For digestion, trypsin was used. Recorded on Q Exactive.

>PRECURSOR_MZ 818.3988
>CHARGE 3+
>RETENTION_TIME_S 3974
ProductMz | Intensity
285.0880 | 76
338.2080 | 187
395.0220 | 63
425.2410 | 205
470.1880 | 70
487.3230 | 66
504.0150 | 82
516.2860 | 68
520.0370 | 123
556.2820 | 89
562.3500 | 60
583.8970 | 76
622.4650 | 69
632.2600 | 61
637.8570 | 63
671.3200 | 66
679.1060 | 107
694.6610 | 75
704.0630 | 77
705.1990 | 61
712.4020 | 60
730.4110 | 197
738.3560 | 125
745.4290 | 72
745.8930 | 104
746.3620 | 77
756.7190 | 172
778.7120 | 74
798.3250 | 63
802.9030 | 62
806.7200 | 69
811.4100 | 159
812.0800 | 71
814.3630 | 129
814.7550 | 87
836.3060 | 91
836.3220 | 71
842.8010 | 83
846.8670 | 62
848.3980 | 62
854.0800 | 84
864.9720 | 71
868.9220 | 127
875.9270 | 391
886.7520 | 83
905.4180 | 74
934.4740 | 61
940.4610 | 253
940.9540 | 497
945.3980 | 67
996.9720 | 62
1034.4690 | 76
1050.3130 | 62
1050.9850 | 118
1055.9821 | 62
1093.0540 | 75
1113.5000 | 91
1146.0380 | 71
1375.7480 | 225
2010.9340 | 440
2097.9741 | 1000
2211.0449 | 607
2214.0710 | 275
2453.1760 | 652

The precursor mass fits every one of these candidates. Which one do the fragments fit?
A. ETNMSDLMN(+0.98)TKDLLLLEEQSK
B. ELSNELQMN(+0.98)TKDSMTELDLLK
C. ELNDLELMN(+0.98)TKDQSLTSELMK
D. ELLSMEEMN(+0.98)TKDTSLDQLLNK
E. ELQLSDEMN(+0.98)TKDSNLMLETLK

D = ELLSMEEMN(+0.98)TKDTSLDQLLNK. Ion types: b and y; matched: 0 for A, 2 for B, 1 for C, 12 for D and 1 for E.

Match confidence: almost certain, 99%
Assigned peaks: [(338.21, "b3-H2O"), (425.24, "b4-H2O"), (487.32, "y4"), (516.29, "y9++"), (556.28, "b5-H2O"), (637.86, "y11++"), (712.40, "y6-H2O"), (730.41, "y6"), (745.89, "y13++"), (802.90, "y14-NH3++"), (811.41, "y14++"), (814.36, "b7-H2O"), (875.93, "y15++"), (940.46, "y16++"), (945.40, "b8-H2O"), (996.97, "y17-H2O++"), (1375.75, "y12"), (2010.93, "y17"), (2097.97, "y18"), (2211.04, "y19"), (2453.18, "parent")]